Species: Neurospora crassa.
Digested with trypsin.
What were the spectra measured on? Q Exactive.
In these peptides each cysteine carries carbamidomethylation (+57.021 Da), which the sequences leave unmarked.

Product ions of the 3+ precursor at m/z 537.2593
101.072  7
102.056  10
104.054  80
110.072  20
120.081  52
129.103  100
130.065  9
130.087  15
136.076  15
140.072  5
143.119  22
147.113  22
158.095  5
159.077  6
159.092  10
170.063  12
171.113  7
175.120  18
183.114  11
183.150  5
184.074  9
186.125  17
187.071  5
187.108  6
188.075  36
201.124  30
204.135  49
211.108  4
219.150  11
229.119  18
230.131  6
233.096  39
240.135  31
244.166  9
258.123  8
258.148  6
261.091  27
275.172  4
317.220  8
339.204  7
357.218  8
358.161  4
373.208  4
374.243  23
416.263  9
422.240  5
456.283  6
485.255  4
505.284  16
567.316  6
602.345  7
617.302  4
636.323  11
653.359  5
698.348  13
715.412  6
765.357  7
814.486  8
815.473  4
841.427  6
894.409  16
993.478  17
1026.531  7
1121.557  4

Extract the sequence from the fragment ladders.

With m/z 537.2593 and charge 3+, the precursor has a neutral mass of 1608.756 Da.

y series, read from the C-terminus, starting from water plus a proton (19.018):
y1 147.113: +128.095 = K
y2 204.135: +57.022 = G
y3 317.220: +113.085 = L/I
y4 374.243: +57.023 = G
y5 505.284: +131.041 = M
y6 636.323: +131.039 = M
y7 765.357: +129.034 = E
y8 894.409: +129.052 = E
y9 993.478: +99.069 = V
Remaining mass between the last y ion and MH+: 616.29 = a stretch that the mass alone does not identify

b ions, from the N-terminus, starting at a proton (1.007):
b2 261.091: +260.084 = a gap that fits E + M (order open)
b? 617.302: +356.211 = a stretch that the mass alone does not identify

Combined: <260.084><356.211>VEEMMGLGK. These steps give only the mass of each gap. Read L as L or I.

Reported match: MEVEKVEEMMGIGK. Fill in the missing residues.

- ME: calculated 260.083, observed 260.084
- VEK: calculated 356.206, observed 356.211
Peptide mass: 1608.756 Da (calculated).

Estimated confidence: 99%
Identified fragments:
| m/z | ion |
|---|---|
| 129.10 | y(1)-H2O |
| 104.05 | immonium M |
| 204.14 | y(2) |
| 233.10 | a(2) |
| 261.09 | b(2) |
| 374.24 | y(4) |
| 147.11 | y(1) |
| 186.13 | y(2)-H2O |
| 993.48 | y(9) |
| 894.41 | y(8) |
| 505.28 | y(5) |
| 130.09 | y(1)-NH3 |
| 698.35 | b(6)-H2O |
| 636.32 | y(6) |
| 102.06 | immonium E |
| 317.22 | y(3) |
| 357.22 | y(4)-NH3 |
| 765.36 | y(7) |
| 456.28 | int VEKV |
| 187.11 | y(2)-NH3 |
| 358.16 | int EVE |
| 617.30 | b(5) |